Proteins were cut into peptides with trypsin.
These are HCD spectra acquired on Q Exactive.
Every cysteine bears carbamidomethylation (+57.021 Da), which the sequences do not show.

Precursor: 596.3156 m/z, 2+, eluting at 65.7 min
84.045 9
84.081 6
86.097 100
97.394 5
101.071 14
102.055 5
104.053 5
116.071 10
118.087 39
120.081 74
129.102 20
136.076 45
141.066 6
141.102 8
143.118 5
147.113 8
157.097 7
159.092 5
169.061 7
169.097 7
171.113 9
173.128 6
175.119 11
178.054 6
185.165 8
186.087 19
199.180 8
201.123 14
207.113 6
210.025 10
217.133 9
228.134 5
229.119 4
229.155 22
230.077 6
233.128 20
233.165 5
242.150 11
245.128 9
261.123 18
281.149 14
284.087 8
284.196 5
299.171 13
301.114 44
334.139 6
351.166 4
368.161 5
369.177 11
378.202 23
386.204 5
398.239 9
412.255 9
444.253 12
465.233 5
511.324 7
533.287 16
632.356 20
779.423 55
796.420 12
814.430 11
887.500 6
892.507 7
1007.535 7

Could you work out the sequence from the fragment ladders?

The uncharged mass of the precursor at m/z 596.3156 (2+) is 1190.617 Da.

Here is the y series, read from the C-terminus and starting from water plus a proton (19.018):
y1 118.087: +99.069 = V
y2 281.149: +163.062 = Y
y3 378.202: +97.053 = P
y4 465.233: +87.031 = S
Gap from the last y ion to MH+: 726.39 = a gap of unknown composition

b series, read from the N-terminus, beginning at a proton (1.007):
b2 171.113: +170.106 = a gap (could be A + V, or G + L/I, in either order)
b3 284.196: +113.083 = L/I
b4 412.255: +128.059 = Q
b5 511.324: +99.069 = V
b? 814.430: +303.106 = a gap of unknown composition
Gap from the last b ion to MH+ - H2O: 359.18 = a gap of unknown composition

Across the two ladders, b 511.324 to the complement of y 465.233: 216.07 = a gap (could be D + T, or E + S, in either order)

Partial sequence: {170.106}LQV{216.07}SPYV. Leu and Ile weigh the same, so both are written L.

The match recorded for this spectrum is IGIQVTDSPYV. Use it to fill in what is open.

IG accounts for the 170.106 gap (calc. 170.106).
TD accounts for the 216.07 gap (calc. 216.075).
Peptide mass: 1190.618 Da (calculated).

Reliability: 0.99
Annotation:
  86.097 imm(L/I)
  136.076 imm(Y)
  118.087 y1
  378.202 y3
  101.071 imm(Q)
  281.149 y2
  299.171 int. GIQ
  796.420 b8-H2O
  814.430 b8
  171.113 b2
  398.239 int. GIQV
  84.045 imm(Q-NH3)
  412.255 b4
  511.324 b5
  465.233 y4
  284.196 b3
  143.118 a2